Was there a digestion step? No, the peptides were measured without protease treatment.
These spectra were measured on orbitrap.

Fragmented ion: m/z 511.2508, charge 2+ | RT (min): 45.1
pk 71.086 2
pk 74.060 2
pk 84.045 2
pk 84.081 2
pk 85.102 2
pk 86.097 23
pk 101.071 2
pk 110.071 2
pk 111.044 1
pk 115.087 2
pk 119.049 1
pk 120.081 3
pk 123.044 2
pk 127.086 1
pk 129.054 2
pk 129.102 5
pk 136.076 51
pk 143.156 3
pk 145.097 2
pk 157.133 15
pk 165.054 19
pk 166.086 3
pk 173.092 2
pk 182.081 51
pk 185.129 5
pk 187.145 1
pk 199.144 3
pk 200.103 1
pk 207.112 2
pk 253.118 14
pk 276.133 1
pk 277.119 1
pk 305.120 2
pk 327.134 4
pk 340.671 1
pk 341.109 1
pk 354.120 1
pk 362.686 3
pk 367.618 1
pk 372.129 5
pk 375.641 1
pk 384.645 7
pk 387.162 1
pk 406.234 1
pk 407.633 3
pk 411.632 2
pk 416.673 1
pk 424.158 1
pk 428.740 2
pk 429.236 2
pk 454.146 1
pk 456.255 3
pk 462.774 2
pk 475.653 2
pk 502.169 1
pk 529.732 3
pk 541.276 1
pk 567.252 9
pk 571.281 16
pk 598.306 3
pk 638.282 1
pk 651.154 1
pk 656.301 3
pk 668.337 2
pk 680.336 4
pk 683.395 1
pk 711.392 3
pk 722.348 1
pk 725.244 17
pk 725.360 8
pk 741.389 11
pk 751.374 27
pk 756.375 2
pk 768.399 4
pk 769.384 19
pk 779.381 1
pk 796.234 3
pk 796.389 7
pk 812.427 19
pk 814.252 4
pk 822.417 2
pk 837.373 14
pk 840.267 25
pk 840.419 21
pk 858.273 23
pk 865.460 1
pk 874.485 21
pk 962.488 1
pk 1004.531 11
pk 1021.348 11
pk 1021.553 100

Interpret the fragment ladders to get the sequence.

The precursor m/z of 511.2508 at charge 2+ translates to a neutral mass of 1020.487 Da.

The y-ion series, read from the C-terminus, with a start of 19.018 (water plus a proton):
y1 182.081: +163.063 = Y
y2 253.118: +71.037 = A
y 722.348: +469.230 = a gap, left open
y 837.373: +115.025 = D
Spacing between the final y ion and MH+: 184.12 = a gap that fits A + L/I (order open)

b ladder (N-terminus first), start = proton (1.007):
b2 185.129: +184.122 = a gap that fits A + L/I (order open)
b4 456.255: +271.126 = a gap that fits D + R (order open)
b5 571.281: +115.026 = D
b6 668.337: +97.056 = P
b7 769.384: +101.047 = T
b8 840.419: +71.035 = A
Step from the last b ion to MH+ less water: 163.06 = Y

Between the cleavages of b 456.255 and y 722.348, by the precursor mass: 156.10 = R

Partial sequence: (184.122 Da)DRDPTAY.

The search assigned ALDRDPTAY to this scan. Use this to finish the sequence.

184.122 = AL (calculated 184.121)
The whole peptide comes to 1020.488 Da, against 1020.487 measured.

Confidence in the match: 0.99
Identified fragments: 74.060 [T immonium] | 86.097 [L/I immonium] | 136.076 [Y immonium] | 157.133 [a2] | 182.081 [y1] | 185.129 [b2] | 253.118 [y2] | 387.162 [int DRD] | 456.255 [b4] | 571.281 [b5] | 668.337 [b6] | 722.348 [y6] | 741.389 [a7] | 751.374 [b7-H2O] | 769.384 [b7] | 812.427 [a8] | 822.417 [b8-H2O] | 837.373 [y7] | 840.419 [b8]